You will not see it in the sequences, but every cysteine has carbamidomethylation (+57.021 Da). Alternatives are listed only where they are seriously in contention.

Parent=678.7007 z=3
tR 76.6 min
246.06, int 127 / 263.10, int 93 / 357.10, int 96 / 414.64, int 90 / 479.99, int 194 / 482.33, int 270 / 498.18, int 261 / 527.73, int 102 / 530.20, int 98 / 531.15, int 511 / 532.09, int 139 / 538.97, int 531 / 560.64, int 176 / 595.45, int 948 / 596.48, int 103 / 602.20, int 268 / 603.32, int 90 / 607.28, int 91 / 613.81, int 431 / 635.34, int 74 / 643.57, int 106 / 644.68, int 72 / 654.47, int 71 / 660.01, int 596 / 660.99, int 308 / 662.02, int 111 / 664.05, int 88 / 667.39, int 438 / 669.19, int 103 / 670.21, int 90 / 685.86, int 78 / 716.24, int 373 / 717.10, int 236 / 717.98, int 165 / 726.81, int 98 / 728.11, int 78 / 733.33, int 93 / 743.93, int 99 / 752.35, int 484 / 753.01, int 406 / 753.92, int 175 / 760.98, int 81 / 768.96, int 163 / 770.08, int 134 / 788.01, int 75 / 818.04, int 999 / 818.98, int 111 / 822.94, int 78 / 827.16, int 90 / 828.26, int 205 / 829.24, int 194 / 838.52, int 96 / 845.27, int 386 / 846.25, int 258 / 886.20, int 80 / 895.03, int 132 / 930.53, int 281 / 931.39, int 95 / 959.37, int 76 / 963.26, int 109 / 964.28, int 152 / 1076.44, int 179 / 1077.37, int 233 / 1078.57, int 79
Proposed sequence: IGPTEPSPLAILENAN[+0.9840]GLAR, 85%; or none of these, 15%
Modified residues: deamidation on N16
Molecular formula: C89H148N24O30
Precursor error: +0.5 ppm
Explained intensity: 48%
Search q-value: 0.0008
Ion assignments:
m/z 246.06: y2
m/z 482.33: b10 2+
m/z 498.18: b5
m/z 531.15: y5
m/z 532.09: y5 isotope
m/z 538.97: b11 2+
m/z 595.45: b12 2+
m/z 602.20: y6
m/z 603.32: y6 isotope
m/z 660.01: b13 2+
m/z 716.24: y7
m/z 752.35: b15 2+
m/z 768.96: y15 2+
m/z 828.26: y8-NH3
m/z 838.52: b17 2+
m/z 845.27: y8
m/z 846.25: y8 isotope
m/z 895.03: b18 2+
m/z 930.53: b19 2+
m/z 1076.44: b11

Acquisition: Proteins were digested with trypsin. Fragmentation technique: CID. Fragment m/z values are accurate only to about 0.5.